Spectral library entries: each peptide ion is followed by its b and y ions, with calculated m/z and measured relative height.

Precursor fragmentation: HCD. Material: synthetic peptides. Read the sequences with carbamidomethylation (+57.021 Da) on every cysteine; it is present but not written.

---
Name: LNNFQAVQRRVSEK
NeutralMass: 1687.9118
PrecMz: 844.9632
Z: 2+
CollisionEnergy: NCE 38
mass: [147.113, 228.134, 342.177, 363.187, 489.246, 614.339, 618.357, 674.378, 688.341, 771.910]
intensity: [31, 100, 60, 18, 17, 26, 15, 14, 9, 25]
ann: ["y1", "b2", "b3", "y3", "b4", "b10++", "y5", "y11++", "b6", "b13++"]

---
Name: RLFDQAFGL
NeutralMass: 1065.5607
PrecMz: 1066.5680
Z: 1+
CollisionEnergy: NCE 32
mass: [132.102, 270.192, 336.192, 417.261, 532.288, 660.346, 731.383, 878.452, 935.473]
intensity: [1, 2, 1, 4, 100, 7, 2, 4, 4]
ann: ["y1", "b2", "y3", "b3", "b4", "b5", "b6", "b7", "b8"]

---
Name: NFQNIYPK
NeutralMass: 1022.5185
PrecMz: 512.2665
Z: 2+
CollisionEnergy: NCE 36
mass: [147.113, 244.166, 262.119, 390.177, 407.229, 504.220, 520.313, 634.356, 762.414, 909.483]
intensity: [19, 100, 9, 11, 37, 3, 4, 15, 16, 1]
ann: ["y1", "y2", "b2", "b3", "y3", "b4", "y4", "y5", "y6", "y7"]

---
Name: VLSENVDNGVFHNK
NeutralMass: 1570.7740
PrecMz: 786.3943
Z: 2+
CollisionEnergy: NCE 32
mass: [147.113, 213.160, 261.156, 300.192, 398.215, 545.283, 572.281, 636.802, 680.318, 701.373, 736.860, 757.373, 815.416, 930.443, 1029.511, 1143.554, 1272.597, 1359.629]
intensity: [9, 52, 38, 21, 50, 58, 12, 7, 32, 24, 14, 8, 43, 100, 32, 36, 12, 84]
ann: ["y1", "b2", "y2", "b3", "y3", "y4", "y10++", "y11++", "y12++", "y6", "y13++", "b7", "y7", "y8", "y9", "y10", "y11", "y12"]

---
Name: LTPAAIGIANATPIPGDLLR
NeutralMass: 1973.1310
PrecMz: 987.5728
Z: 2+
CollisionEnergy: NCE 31
mass: [175.119, 215.139, 288.203, 312.192, 383.229, 401.287, 454.266, 516.314, 567.350, 573.336, 624.372, 670.388, 737.456, 783.472, 808.493, 880.507, 880.525, 922.536, 981.573, 993.573, 1052.610, 1094.620, 1166.653, 1237.690, 1350.774, 1407.795, 1520.880, 1591.917, 1662.954, 1760.006]
intensity: [12, 7, 4, 2, 4, 31, 30, 2, 12, 2, 16, 82, 8, 3, 4, 100, 100, 2, 44, 4, 29, 2, 50, 70, 18, 76, 20, 8, 3, 3]
ann: ["y1", "b2", "y2", "b3", "b4", "y3", "b5", "y4", "b6", "y5", "b7", "y6", "b8", "y7", "b9", "y18++", "y8", "b10", "y9", "b11", "y10", "b12", "y11", "y12", "y13", "y14", "y15", "y16", "y17", "y18"]

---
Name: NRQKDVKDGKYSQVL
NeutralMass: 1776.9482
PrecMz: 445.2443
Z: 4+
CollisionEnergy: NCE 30
mass: [132.102, 231.170, 271.151, 321.670, 328.846, 371.204, 399.210, 435.251, 444.905, 446.261, 473.916, 492.765, 516.602, 527.305, 549.625, 585.323, 642.332, 666.855, 710.371, 774.400]
intensity: [100, 4, 1, 7, 1, 4, 1, 7, 4, 5, 5, 2, 7, 3, 7, 3, 17, 5, 3, 5]
ann: ["y1", "y2", "b2", "b5++", "b8+++", "b6++", "b3", "b7++", "b11+++", "y4", "b12+++", "b8++", "b13+++", "b4", "b14+++", "b10++", "b5", "b11++", "b12++", "b13++"]

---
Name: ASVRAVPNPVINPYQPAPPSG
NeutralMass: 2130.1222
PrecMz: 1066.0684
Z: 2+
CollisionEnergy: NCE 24
mass: [260.124, 357.177, 525.267, 584.352, 609.851, 653.325, 658.378, 795.447, 803.939, 852.465, 887.984, 913.441, 936.510, 991.568, 1027.484, 1104.652, 1140.568, 1218.695, 1336.690, 1478.811, 1547.785, 1606.870, 1774.960]
intensity: [3, 100, 34, 12, 2, 6, 1, 6, 6, 2, 6, 13, 3, 4, 12, 19, 2, 20, 3, 5, 4, 24, 31]
ann: ["y3", "y4", "y6", "b6", "b12++", "y7", "b13++", "b8", "b15++", "b16++", "b17++", "y9", "b18++", "b10", "y10", "b11", "y11", "b12", "y13", "b14", "y15", "b15", "b17"]

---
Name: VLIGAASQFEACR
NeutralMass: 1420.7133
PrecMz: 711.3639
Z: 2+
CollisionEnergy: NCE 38
mass: [175.119, 213.160, 406.187, 535.229, 682.298, 810.356, 897.388, 968.425, 1039.463, 1096.484, 1209.568]
intensity: [98, 73, 34, 15, 26, 19, 52, 34, 23, 100, 48]
ann: ["y1", "b2", "y3", "y4", "y5", "y6", "y7", "y8", "y9", "y10", "y11"]

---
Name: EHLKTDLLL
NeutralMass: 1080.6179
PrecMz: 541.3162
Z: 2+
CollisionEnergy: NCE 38
mass: [132.102, 245.186, 267.109, 362.685, 380.193, 419.227, 508.288, 609.336, 702.440, 724.362, 815.524, 837.446, 950.531]
intensity: [35, 21, 100, 12, 66, 7, 8, 8, 3, 36, 2, 30, 2]
ann: ["y1", "y2", "b2", "b6++", "b3", "b7++", "b4", "b5", "y6", "b6", "y7", "b7", "b8"]